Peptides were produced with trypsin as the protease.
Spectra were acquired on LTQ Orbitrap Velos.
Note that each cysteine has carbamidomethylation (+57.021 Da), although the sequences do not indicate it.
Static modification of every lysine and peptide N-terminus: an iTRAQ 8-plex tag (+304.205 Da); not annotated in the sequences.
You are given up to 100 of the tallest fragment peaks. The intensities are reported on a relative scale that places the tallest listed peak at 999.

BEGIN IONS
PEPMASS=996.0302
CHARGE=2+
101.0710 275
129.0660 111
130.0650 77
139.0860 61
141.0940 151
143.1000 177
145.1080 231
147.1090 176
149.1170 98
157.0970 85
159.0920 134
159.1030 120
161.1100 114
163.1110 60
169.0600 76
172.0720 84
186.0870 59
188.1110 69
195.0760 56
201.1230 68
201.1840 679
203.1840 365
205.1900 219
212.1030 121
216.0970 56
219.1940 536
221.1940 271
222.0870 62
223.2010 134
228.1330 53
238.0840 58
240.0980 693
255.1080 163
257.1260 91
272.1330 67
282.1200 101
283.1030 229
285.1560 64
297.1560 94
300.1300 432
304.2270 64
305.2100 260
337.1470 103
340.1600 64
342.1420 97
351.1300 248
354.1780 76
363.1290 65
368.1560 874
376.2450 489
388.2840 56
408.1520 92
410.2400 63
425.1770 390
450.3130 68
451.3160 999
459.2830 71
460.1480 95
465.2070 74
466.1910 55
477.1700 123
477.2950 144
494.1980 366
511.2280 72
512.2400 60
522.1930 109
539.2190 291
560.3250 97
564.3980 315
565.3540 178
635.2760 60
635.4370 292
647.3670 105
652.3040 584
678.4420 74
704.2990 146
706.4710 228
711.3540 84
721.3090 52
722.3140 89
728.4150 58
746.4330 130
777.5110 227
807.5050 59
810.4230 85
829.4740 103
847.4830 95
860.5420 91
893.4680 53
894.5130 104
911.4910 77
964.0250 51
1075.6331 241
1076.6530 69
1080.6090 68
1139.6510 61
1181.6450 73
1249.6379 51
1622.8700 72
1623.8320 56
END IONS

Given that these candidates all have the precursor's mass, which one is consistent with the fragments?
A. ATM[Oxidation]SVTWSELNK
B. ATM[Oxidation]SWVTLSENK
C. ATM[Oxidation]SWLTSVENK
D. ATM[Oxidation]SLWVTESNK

Answer: A
Matched fragment ions of the b and y series: 11 for A, 6 for B, 5 for C and 5 for D.

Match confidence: 0.99
Ion assignments:
159.0920  immonium W
305.2100  tag ion
376.2450  b1
451.3160  y1
459.2830  b2-H2O
477.2950  b2
565.3540  y2
647.3670  b4-CH4SO
678.4420  y3
711.3540  b4
746.4330  b5-CH4SO
810.4230  b5
847.4830  b6-CH4SO
893.4680  b6-H2O
894.5130  y5
911.4910  b6
1080.6090  y6
1181.6450  y7
1249.6379  b9-CH4SO